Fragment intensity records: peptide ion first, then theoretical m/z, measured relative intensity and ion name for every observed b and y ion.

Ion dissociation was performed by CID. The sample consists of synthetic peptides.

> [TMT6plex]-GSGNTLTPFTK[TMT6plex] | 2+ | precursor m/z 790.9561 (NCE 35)
287.19	2	b1+
374.22	3	b2+
376.28	12	y1+
431.25	3	b3+
477.32	13	y2+
545.29	11	b4+
624.39	5	y3+
646.34	19	b5+
721.44	100	y4+
759.42	40	b6+
822.49	29	y5+
860.47	60	b7+
935.58	12	y6+
1036.62	8	y7+
1104.59	7	b9+
1150.67	3	y8+
1205.64	6	b10+
1207.69	4	y9+
1294.72	3	y10+

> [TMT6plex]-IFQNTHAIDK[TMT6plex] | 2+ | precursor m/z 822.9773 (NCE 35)
343.25	21	b1+
376.28	93	y1+
485.77	2	b6++
490.32	18	b2+
491.30	32	y2+
514.29	2	y7++
521.29	4	b7++
577.83	2	b8++
578.32	3	y8++
604.39	29	y3+
618.38	21	b3+
635.34	9	b9++
651.85	22	y9++
675.42	41	y4+
732.42	28	b4+
812.48	20	y5+
833.47	17	b5+
913.53	23	y6+
970.53	29	b6+
1027.57	22	y7+
1041.57	31	b7+
1154.65	26	b8+
1155.63	25	y8+
1269.68	100	b9+
1302.70	37	y9+

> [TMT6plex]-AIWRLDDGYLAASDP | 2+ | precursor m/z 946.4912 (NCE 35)
550.31	9	b7++
646.81	1	y12++
660.35	3	b9++
716.89	6	b10++
752.41	13	b11++
756.47	1	b4+
787.93	16	b12++
793.37	1	y8+
796.39	1	y14++
831.45	11	b13++
888.96	100	b14++
984.58	5	b6+
1099.61	12	b7+
1319.69	2	b9+
1432.78	2	b10+
1503.82	1	b11+
1574.85	1	b12+

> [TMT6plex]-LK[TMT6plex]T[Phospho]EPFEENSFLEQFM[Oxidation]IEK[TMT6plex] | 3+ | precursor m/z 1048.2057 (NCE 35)
343.25	6	b1+
350.76	2	b2++
376.28	42	y1+
383.22	2	y4++
441.27	4	b3++
456.76	19	y5++
505.32	43	y2+
505.79	11	b4++
520.79	2	y6++
554.31	3	b5++
585.31	6	y7++
618.40	33	y3+
627.85	8	b6++
641.85	2	y8++
692.37	21	b7++
700.51	12	b2+
715.38	8	y9++
756.89	12	b8++
758.90	5	y10++
765.44	56	y4+
813.91	17	b9++
815.92	7	y11++
857.43	16	b10++
880.44	9	y12++
881.53	29	b3+
912.51	100	y5+
930.96	28	b11++
944.96	31	y13++
987.50	69	b12++
1010.57	53	b4+
1018.50	9	y14++
1052.03	8	b13++
1067.02	24	y15++
1107.62	12	b5+
1116.06	56	b14++
1131.55	12	y16++
1169.61	42	y7+
1189.59	36	b15++
1222.05	4	y17++
1254.69	9	b6+
1263.11	24	b16++
1282.69	27	y8+
1319.65	25	b17++
1383.73	15	b7+
1429.76	11	y9+
1512.78	5	b8+
1516.79	7	y10+
1626.82	2	b9+
1630.83	5	y11+
1759.88	3	y12+
1974.00	3	b12+

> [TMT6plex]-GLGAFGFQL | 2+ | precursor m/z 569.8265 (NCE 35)
260.16	29	y2+
400.28	5	b2+
407.23	7	y3+
457.30	22	b3+
464.25	17	y4+
528.33	51	b4+
611.32	27	y5+
675.40	59	b5+
732.42	100	b6+
739.38	2	y7+
879.49	90	b7+
1007.55	10	b8+

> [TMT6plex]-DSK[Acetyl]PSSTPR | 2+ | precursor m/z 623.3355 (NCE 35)
230.63	11	y4++
272.17	10	y2+
322.67	1	y6++
345.20	48	b1+
350.20	2	b4++
373.22	5	y3+
393.71	2	b5++
407.72	1	y7++
432.23	12	b2+
437.23	2	b6++
451.24	3	y8++
460.25	8	y4+
536.28	3	b8++
547.28	7	y5+
602.33	100	b3+
644.34	54	y6+
699.39	3	b4+
786.42	20	b5+
814.44	16	y7+
873.45	13	b6+
901.47	74	y8+
974.50	31	b7+
1071.55	5	b8+

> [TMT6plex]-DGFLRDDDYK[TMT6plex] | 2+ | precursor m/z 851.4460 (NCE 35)
345.20	2	b1+
376.28	4	y1+
520.76	1	y6++
524.77	1	b7++
539.34	56	y2+
549.29	1	b3+
582.28	3	b8++
654.37	17	y3+
662.37	2	b4+
679.35	100	y9++
769.39	9	y4+
884.42	5	y5+
933.50	8	b6+
1048.53	16	b7+
1163.55	40	b8+
1326.62	1	b9+
1357.69	4	y9+

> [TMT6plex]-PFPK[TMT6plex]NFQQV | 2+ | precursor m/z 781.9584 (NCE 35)
464.80	2	b4++
474.29	20	b2+
521.83	9	b5++
545.32	1	y7++
595.36	13	b6++
618.85	1	y8++
635.31	2	y5+
659.39	55	b7++
723.42	100	b8++
928.60	2	b4+
992.57	2	y6+
1042.65	3	b5+
1089.63	36	y7+
1189.71	5	b6+
1236.69	4	y8+
1317.77	3	b7+

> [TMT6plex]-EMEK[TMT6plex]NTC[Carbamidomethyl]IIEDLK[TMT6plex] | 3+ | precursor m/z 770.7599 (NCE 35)
359.21	5	b1+
376.28	27	y1+
488.78	6	b4++
489.36	51	y2+
490.25	14	b2+
545.80	13	b5++
560.32	11	y7++
596.33	12	b6++
604.39	18	y3+
610.84	1	y8++
619.30	7	b3+
667.86	8	y9++
676.34	53	b7++
732.88	28	b8++
733.43	45	y4+
789.43	28	b9++
846.51	39	y5+
853.95	16	b10++
911.46	100	b11++
959.60	11	y6+
968.00	24	b12++
976.55	18	b4+
1119.63	5	y7+
1191.64	1	b6+
1220.68	3	y8+
1334.72	2	y9+
1464.76	2	b8+